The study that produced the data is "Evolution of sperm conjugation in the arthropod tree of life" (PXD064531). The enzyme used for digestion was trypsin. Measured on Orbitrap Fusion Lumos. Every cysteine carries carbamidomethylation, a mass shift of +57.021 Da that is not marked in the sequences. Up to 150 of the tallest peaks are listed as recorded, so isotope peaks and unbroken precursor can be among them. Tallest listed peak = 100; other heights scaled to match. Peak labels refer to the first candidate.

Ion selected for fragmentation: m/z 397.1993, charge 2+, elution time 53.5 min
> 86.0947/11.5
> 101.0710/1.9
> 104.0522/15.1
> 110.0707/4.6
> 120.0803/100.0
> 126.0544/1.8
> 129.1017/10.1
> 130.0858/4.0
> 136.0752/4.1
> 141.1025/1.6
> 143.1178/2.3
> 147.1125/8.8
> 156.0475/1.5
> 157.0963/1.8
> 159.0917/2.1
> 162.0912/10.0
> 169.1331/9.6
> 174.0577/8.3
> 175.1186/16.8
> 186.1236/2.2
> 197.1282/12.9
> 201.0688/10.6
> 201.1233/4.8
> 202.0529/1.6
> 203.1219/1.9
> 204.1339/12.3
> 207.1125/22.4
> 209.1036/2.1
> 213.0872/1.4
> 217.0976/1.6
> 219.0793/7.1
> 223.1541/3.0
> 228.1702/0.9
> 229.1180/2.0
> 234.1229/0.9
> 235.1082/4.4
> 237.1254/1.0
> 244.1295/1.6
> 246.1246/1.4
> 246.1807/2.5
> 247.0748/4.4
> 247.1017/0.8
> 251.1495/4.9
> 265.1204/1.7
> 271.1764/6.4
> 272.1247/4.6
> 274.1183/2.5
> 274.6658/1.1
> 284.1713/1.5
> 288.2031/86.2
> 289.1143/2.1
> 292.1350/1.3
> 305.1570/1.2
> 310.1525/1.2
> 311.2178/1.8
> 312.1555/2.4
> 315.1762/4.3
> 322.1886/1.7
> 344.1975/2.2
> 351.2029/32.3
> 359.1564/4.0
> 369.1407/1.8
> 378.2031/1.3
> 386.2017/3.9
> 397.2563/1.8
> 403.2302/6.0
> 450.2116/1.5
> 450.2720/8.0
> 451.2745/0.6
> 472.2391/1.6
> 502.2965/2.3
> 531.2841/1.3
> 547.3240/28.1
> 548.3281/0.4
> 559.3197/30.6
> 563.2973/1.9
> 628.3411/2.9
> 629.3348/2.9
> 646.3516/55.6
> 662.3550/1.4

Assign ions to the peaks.
104.05 → imm(M)
120.08 → imm(F)
129.10 → y1-H2O
130.09 → y1-NH3
147.11 → y1
186.12 → y2-H2O
204.13 → y2
219.08 → a2
247.07 → b2
312.16 → DPV internal
344.20 → PVF internal
351.20 → y3
450.27 → y4
451.27 → y4 M+1
547.32 → y5
548.33 → y5 M+1
662.36 → y6

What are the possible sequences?
MDPVFGK (confidence 99%)
Likely also present: FSGVDIR, charge 2, m/z 397.21; its peaks: y1 175.12, b2 235.11, y2 288.20, y3 403.23, y4 502.30, y5 559.32, y6 646.35